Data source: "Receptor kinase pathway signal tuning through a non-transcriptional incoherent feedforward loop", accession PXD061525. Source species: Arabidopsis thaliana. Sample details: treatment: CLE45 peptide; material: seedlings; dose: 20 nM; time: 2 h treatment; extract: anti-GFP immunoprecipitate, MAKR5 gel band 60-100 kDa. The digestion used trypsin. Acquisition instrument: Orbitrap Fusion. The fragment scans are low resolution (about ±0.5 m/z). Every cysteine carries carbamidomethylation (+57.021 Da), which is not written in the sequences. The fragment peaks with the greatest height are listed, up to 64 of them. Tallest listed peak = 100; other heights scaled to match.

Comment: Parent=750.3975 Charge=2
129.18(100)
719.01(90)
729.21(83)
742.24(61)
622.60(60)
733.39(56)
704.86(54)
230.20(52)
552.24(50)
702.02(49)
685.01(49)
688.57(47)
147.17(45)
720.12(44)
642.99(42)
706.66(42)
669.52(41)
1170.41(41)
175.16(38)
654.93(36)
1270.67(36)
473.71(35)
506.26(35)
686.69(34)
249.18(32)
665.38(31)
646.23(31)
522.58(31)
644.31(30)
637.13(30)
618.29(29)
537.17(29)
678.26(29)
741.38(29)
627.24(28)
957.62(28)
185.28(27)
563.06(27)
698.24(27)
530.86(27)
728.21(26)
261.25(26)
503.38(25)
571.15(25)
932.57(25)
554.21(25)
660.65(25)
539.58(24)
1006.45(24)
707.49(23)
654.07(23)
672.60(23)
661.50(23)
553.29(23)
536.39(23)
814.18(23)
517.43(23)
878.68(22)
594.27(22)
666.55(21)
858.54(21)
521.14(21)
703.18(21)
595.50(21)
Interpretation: TKTYQNVIYQNK
Est. probability: 0.99
PTMs: none
Matched intensity: 19%
Bond coverage: 6 of 11
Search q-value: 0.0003
Precursor neutral mass: 1498.780 Da
Residues the ladder does not order: T1-K2, T3-Y4, Q5-V7, Y9-Q10
Assignments:
129.18,y1-H2O
230.20,b2
552.24,y4
147.17,y1
1270.67,y10
665.38,y5
741.38,p-H2O^2+
261.25,y2
1006.45,y8
553.29,y4 isotope
594.27,a5